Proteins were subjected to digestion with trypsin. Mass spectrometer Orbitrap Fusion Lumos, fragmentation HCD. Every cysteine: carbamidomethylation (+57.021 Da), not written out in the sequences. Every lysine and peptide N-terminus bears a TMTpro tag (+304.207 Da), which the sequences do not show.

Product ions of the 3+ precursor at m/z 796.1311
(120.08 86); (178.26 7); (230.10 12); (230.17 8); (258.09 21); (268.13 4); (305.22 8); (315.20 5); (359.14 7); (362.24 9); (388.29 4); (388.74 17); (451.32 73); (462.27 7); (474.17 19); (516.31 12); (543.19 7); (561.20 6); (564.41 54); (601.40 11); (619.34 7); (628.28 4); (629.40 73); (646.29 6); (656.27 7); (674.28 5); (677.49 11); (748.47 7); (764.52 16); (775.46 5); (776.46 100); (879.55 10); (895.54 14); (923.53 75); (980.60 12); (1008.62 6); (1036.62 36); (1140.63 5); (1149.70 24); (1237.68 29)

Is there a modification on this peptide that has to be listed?
None.

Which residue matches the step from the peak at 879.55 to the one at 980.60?
The residue matching the gap of 101.05 is threonine (T), residue mass 101.05.

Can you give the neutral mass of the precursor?
Subtract 1.00728 from the m/z and multiply the result by 3: 2385.371 Da.

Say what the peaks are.
451.32 → y1
564.41 → y2
677.49 → y3
764.52 → y4
879.55 → y5
980.60 → y6
1140.63 → y7
1237.68 → y8
619.34 → y8²⁺
362.24 → b1
516.31 → b3
629.40 → b4
776.46 → b5
923.53 → b6
1036.62 → b7
1149.70 → b8
601.40 → a4
748.47 → a5
895.54 → a6
1008.62 → a7
230.10 → PC-CO internal
258.09 → PC internal
359.14 → PCT internal
474.17 → PCTD internal
561.20 → PCTDS internal
674.28 → PCTDSL internal
120.08 → imm. F
305.22 → cleaved tag

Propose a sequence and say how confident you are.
{"GPGLFFILPCTDSLIK": 0.99}